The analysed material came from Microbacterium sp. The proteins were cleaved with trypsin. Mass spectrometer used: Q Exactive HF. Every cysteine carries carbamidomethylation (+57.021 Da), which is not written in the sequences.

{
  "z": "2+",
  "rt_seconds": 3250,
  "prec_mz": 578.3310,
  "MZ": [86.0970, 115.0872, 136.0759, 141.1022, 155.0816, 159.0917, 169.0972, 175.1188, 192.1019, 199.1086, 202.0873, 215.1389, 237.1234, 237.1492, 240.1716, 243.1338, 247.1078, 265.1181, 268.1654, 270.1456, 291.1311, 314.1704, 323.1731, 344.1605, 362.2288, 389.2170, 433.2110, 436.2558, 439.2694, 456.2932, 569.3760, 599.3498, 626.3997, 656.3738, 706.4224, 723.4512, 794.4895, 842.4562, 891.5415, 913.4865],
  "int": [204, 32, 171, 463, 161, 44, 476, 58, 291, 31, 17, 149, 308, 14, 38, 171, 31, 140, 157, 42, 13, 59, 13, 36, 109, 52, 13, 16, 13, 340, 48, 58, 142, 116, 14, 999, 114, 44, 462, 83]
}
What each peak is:
175.1188 y(1) +R
456.2932 y(4) +PAL
569.3760 y(5) +L
626.3997 y(6) +G
723.4512 y(7) +P
362.2288 y(7)++
794.4895 y(8) +A
891.5415 y(9) +P
265.1181 b(2) +YT
433.2110 b(4) +PA
439.2694 y(4)-NH3
706.4224 y(7)-NH3
247.1078 b(2)-H2O
344.1605 b(3)-H2O
237.1234 a(2)
141.1022 internal PA-CO
155.0816 internal PG
169.0972 internal PA
199.1086 internal TP
268.1654 internal PGL
270.1456 internal TPA
323.1731 internal PAPG
436.2558 internal PAPGL
86.0970 Imm-L/I
136.0759 Imm-Y
Peptide call: YTPAPGLPALR (almost certain, 99%)
Chemical formula: C54H86N14O14 | Cleavages seen: 7 of 10 | Order taken from the database: Y1-T2, P8-L10
Probably co-isolated: IEAWGPLGQGK [z=2] - b(2) 243.1338, b(3) 314.1704, y(4) 389.2170, y(6) 599.3498, y(7) 656.3738, y(8) 842.4562, y(9) 913.4865